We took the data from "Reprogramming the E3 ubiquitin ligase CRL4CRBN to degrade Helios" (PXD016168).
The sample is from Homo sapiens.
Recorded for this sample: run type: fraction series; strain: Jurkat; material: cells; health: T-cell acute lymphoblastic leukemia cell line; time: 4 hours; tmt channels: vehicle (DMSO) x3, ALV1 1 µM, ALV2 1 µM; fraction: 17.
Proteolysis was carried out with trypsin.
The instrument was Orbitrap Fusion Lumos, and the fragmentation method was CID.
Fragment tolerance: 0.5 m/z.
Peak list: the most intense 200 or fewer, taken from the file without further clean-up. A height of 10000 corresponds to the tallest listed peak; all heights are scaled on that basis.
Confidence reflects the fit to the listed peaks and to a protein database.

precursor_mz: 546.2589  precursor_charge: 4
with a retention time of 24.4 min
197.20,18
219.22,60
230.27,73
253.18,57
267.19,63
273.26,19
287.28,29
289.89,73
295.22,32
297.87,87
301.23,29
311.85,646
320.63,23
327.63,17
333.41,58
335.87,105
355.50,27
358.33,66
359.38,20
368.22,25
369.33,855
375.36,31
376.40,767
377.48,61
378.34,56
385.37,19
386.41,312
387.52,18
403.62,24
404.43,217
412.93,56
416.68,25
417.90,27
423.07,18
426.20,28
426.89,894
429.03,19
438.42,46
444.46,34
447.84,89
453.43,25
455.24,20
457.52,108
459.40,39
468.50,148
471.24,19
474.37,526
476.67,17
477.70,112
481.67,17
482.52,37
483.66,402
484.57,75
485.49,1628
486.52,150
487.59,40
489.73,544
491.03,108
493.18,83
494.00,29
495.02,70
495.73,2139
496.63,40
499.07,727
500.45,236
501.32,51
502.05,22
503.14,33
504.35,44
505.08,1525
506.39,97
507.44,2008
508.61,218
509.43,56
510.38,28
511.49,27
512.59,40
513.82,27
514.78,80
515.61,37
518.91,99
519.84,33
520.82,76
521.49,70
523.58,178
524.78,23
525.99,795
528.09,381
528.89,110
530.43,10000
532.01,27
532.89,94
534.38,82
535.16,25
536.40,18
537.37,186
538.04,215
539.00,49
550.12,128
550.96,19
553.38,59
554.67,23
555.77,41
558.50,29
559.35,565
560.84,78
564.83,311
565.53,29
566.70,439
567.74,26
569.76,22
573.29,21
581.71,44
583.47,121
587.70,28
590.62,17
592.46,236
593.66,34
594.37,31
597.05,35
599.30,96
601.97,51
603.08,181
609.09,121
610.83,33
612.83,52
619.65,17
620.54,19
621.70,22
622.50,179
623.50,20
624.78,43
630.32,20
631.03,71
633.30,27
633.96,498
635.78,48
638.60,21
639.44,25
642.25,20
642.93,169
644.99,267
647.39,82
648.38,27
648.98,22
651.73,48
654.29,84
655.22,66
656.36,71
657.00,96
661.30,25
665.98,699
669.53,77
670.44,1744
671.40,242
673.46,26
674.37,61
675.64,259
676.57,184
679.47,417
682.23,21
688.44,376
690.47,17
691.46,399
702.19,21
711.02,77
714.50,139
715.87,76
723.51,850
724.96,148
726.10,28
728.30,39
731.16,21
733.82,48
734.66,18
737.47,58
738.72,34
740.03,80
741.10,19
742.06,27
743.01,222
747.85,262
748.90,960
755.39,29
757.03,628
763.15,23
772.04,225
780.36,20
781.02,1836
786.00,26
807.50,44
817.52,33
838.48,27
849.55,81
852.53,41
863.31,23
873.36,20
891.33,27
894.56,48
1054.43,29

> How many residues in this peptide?
Peptide length = 14 residues.

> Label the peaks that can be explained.
376.40 y1 +K(+229.16) | 507.44 y2 +M | 670.44 y3 +Y | 404.43 y4++ +H | 528.09 y6++ +C(+57.02)S | 592.46 y7++ +E | 665.98 y8++ +M(+15.99) | 723.51 y9++ +D | 781.02 y10++ +D | 386.41 b2 +(+229.16)-GV | 485.49 b3 +V | 311.85 b4++ +H | 369.33 b5++ +D | 426.89 b6++ +D | 500.45 b7++ +M(+15.99) | 564.83 b8++ +E | 644.99 b9++ +C(+57.02) | 688.44 b10++ +S | 757.03 b11++ +H | 505.08 b11+++ | 679.47 b10-H2O++ | 377.48 y1 isotope | 387.52 b2 isotope | 486.52 b3 isotope | 508.61 y2 isotope | 671.40 y3 isotope

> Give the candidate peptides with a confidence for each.
(+229.16)-GVVHDDM(+15.99)EC(+57.02)SHYMK(+229.16), secure, 99%

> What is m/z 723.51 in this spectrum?
The ion at m/z 723.51 is y9++, corresponding to the last 9 residues (DMECSHYMK), charge 2+.

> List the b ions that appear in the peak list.
b2, b3, b4, b5, b6, b7, b8, b9, b10 and b11.